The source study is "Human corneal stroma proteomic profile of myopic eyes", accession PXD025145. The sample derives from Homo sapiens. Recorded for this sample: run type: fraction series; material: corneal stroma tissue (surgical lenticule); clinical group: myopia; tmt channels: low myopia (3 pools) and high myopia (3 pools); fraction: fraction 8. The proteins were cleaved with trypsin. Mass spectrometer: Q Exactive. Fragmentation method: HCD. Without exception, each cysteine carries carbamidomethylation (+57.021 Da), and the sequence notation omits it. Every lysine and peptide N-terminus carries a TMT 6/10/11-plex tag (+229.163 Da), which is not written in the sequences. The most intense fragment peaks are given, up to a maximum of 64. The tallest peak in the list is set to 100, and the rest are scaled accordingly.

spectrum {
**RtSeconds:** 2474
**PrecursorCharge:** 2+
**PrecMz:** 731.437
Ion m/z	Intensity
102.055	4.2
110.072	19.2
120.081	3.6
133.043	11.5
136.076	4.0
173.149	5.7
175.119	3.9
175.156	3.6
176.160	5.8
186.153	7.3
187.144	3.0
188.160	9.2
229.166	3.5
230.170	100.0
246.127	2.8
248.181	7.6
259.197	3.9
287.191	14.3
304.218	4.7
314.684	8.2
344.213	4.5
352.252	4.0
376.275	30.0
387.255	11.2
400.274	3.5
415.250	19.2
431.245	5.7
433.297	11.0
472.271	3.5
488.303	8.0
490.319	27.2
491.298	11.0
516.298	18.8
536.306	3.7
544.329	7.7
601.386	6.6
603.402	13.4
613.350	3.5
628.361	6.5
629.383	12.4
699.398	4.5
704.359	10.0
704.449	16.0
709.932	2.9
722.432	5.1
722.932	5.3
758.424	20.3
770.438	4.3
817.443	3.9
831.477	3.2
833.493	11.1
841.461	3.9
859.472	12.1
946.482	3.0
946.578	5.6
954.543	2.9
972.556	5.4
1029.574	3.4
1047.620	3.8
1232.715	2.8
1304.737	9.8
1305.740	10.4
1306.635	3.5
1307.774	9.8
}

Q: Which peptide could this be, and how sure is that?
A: GQTLETLGGK
Confidence in the match: 99%

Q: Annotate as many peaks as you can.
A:
- 102.055: E immonium
- 230.170: whole tag
- 259.197: a1+
- 287.191: b1+
- 344.213: y5-NH3++
- 376.275: y1+
- 387.255: a2+
- 415.250: b2+
- 433.297: y2+
- 488.303: a3+
- 490.319: y3+
- 516.298: b3+
- 601.386: a4+
- 603.402: y4+
- 629.383: b4+
- 704.449: y5+
- 722.432: parent-H2O++
- 722.932: parent-H2O++ isotope
- 758.424: b5+
- 831.477: a6+
- 833.493: y6+
- 841.461: b6-H2O+
- 859.472: b6+
- 946.578: y7+
- 954.543: b7-H2O+
- 972.556: b7+
- 1029.574: b8+
- 1047.620: y8+

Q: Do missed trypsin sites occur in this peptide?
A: Zero.

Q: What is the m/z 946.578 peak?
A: mz=946.578; ion=y7+; description=the last 7 residues (LETLGGK), charge 1+